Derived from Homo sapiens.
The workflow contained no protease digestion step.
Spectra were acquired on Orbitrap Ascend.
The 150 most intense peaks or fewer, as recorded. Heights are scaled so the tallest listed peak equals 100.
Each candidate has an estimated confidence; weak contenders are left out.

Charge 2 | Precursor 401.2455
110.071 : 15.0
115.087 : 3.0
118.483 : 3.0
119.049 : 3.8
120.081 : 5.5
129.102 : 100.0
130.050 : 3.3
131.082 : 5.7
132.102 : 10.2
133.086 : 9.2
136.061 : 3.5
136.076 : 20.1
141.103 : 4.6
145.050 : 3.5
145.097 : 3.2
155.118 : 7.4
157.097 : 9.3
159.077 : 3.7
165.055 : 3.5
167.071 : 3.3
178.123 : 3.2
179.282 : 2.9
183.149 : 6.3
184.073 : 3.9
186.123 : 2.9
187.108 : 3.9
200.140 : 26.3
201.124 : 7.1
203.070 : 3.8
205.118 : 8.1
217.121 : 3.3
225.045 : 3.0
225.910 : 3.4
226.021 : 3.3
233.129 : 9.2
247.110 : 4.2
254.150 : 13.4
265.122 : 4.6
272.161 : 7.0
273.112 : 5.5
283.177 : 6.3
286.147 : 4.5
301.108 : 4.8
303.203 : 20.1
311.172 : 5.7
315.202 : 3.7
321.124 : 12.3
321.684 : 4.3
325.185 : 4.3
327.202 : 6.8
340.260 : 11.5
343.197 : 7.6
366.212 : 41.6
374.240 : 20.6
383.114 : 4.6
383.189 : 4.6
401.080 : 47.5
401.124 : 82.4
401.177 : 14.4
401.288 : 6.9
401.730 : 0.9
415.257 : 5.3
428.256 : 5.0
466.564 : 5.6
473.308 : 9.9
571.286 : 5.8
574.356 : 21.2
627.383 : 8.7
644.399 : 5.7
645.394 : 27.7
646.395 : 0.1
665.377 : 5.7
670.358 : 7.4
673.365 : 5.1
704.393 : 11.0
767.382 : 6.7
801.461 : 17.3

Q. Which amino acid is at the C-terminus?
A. Valine (V)

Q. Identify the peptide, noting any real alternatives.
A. GVATVAKGV (firm, 99%)

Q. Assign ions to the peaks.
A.
129.102 a2
157.097 b2
200.140 a3
254.150 internal-VAT-H2O
272.161 internal-VAT
303.203 y3
311.172 b4-H2O
343.197 internal-ATVA
374.240 y4
473.308 y5
574.356 y6
627.383 b7
645.394 y7
646.395 y7 13C

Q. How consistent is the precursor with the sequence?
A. The calculated m/z equals 401.2451; accordingly, the error equals +1.1 ppm.

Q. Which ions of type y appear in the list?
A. y3, y4, y5, y6 and y7.

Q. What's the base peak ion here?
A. Peak at m/z 129.102, assigned a2: the first 2 residues (GV), charge 1+, minus CO.